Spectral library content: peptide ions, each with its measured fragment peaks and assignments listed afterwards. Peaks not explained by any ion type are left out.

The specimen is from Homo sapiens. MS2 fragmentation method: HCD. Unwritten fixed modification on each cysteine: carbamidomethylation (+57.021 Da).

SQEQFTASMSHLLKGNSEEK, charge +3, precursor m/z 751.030
110.072 | 21.88 [imm. H]; 120.081 | 17.09 [imm. F]; 129.103 | 21.77 [y1-H2O]; 130.086 | 9.75 [y1-NH3]; 147.113 | 10.69 [y1]
198.087 | 8.08 [b2-H2O]; 199.071 | 21.57 [b2-NH3]; 216.098 | 100.00 [b2]; 225.098 | 9.92 [int SH]; 240.098 | 22.77 [int QE-H2O]
258.108 | 18.54 [int QE]; 258.146 | 20.25 [y2-H2O]; 276.157 | 19.31 [y2]; 328.114 | 15.55 [b3-NH3]; 345.140 | 27.34 [b3]
473.201 | 4.35 [b4]; 492.229 | 13.55 [y4]; 577.814 | 9.50 [y10^2+]; 620.269 | 7.25 [b5]; 621.329 | 10.50 [y11^2+]
645.286 | 11.00 [y6-H2O]; 663.294 | 60.99 [y6]; 730.365 | 28.93 [y13^2+]; 765.882 | 27.83 [y14^2+]; 791.386 | 35.86 [y7]
807.397 | 9.14 [y15-H2O^2+]; 807.888 | 7.96 [y15-NH3^2+]; 816.409 | 46.61 [y15^2+]; 880.935 | 9.16 [y16-H2O^2+]; 881.437 | 18.99 [y16-NH3^2+]
889.945 | 37.01 [y16^2+]; 904.474 | 44.12 [y8]; 945.461 | 21.90 [y17-NH3^2+]; 953.968 | 7.10 [y17^2+]; 954.466 | 10.28 [y17^2+ 13C]
1009.489 | 19.09 [y18-H2O^2+]; 1017.560 | 24.90 [y9]; 1018.499 | 28.81 [y18^2+]; 1154.619 | 18.05 [y10]; 1241.648 | 19.91 [y11]
1459.721 | 8.64 [y13]
Reliability: secure